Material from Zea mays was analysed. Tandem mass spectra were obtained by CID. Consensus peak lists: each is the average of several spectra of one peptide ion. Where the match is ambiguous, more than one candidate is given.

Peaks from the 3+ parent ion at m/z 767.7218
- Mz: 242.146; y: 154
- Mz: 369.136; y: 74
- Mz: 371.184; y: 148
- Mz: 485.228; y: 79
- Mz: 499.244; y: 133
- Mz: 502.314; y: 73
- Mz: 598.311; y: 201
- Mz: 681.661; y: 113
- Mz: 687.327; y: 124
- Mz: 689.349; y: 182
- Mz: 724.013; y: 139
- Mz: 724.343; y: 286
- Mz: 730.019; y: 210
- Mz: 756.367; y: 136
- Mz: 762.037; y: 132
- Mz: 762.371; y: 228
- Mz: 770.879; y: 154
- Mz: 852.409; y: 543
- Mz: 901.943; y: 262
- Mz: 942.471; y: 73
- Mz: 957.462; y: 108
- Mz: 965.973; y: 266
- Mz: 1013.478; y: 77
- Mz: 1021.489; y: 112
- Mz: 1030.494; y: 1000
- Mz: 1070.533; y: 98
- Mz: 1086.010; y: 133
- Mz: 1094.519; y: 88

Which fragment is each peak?
502.31 (y(4)) | 942.47 (y(8)) | 1070.53 (y(9) +Q) | 689.35 (y(12)++ +GHI) | 770.88 (y(13)++ +Y) | 852.41 (y(14)++ +Y) | 901.94 (y(15)++ +V) | 965.97 (y(16)++ +Q) | 1030.49 (y(17)++ +E) | 687.33 (y(17)+++) | 1094.52 (y(18)++ +Q) | 730.02 (y(18)+++) | 242.15 (b(2) +IQ) | 371.18 (b(3) +E) | 499.24 (b(4) +Q) | 598.31 (b(5) +V) | 1013.48 (b(17)++) | 762.37 (y(13)-NH3++) | 957.46 (y(16)-NH3++) | 1021.49 (y(17)-H2O++) | 1086.01 (y(18)-NH3++) | 762.04 (p-NH3+++) | 485.23 (internal QEQV)

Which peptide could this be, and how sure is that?
1) IQEQVYYGHIQSHTDILEK, 0.99